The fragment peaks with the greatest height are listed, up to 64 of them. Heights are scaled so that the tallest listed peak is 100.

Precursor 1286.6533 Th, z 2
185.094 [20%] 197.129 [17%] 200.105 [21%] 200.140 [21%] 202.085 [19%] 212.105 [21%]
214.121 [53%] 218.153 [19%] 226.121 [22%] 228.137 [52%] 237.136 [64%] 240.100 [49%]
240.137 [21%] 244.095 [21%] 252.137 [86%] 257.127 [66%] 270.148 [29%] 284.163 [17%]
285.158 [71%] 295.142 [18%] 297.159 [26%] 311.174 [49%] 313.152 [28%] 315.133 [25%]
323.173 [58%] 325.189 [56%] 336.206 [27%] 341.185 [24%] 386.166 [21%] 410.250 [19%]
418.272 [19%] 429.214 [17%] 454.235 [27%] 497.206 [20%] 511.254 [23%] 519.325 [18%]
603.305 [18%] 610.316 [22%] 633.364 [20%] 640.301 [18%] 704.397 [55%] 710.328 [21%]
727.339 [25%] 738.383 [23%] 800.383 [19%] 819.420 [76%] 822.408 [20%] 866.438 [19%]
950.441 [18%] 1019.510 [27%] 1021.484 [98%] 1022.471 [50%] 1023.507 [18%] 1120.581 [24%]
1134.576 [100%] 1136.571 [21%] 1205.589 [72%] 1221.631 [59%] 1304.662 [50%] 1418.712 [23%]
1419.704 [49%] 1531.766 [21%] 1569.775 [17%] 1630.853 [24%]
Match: no confident match

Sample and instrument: Sample from Borreliella burgdorferi.